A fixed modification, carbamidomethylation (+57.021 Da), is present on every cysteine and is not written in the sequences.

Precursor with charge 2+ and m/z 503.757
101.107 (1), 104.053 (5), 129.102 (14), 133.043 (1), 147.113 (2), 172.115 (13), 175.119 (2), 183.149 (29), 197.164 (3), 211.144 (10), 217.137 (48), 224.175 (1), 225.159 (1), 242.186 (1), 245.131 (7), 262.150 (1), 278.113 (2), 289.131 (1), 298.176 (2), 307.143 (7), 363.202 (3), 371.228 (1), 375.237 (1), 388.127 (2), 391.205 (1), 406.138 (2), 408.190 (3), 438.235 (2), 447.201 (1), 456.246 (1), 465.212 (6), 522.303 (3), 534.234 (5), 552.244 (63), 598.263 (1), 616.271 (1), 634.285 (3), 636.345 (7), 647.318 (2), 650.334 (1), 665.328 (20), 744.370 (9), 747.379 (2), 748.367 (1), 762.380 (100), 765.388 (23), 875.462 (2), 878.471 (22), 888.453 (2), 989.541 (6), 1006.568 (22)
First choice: MLPISGTCK
Assignment confidence: 0.99
Close rivals: nothing close
Mods: only the fixed ones
Calculated monoisotopic mass: 1005.4987 Da
Share of listed intensity explained: 73%
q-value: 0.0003
Measured neutral mass: 1005.499 Da
Order taken from the database: none
Ion assignments:
101.107 1 Imm-K
104.053 5 Imm-M
129.102 14 y1-H2O
133.043 1 Imm-C(cam)
147.113 2 y1
172.115 13 unassigned
175.119 2 unassigned
183.149 29 LP-CO internal
197.164 3 unassigned
211.144 10 LP internal
217.137 48 a2
224.175 1 unassigned
225.159 1 unassigned
242.186 1 unassigned
245.131 7 b2
262.150 1 unassigned
278.113 2 unassigned
289.131 1 y2-H2O
298.176 2 PIS internal
307.143 7 y2
363.202 3 unassigned
371.228 1 unassigned
375.237 1 unassigned
388.127 2 unassigned
391.205 1 unassigned
406.138 2 SGTC internal
408.190 3 y3
438.235 2 y8 2+
447.201 1 y4-H2O
456.246 1 PISGT internal
465.212 6 y4
522.303 3 unassigned
534.234 5 y5-H2O
552.244 63 y5
598.263 1 unassigned
616.271 1 PISGTC internal
634.285 3 unassigned
636.345 7 unassigned
647.318 2 y6-H2O
650.334 1 unassigned
665.328 20 y6
744.370 9 y7-H2O
747.379 2 unassigned
748.367 1 unassigned
762.380 100 y7
765.388 23 unassigned
875.462 2 y8
878.471 22 unassigned
888.453 2 unassigned
989.541 6 unassigned
1006.568 22 unassigned

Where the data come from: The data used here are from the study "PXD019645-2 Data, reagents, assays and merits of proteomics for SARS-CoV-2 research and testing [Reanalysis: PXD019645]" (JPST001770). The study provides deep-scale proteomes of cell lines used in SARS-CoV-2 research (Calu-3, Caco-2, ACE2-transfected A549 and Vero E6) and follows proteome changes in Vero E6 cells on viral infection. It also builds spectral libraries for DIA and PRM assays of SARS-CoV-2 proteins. Proteolytic enzyme: trypsin. The mass spectrometer was Orbitrap Fusion Lumos.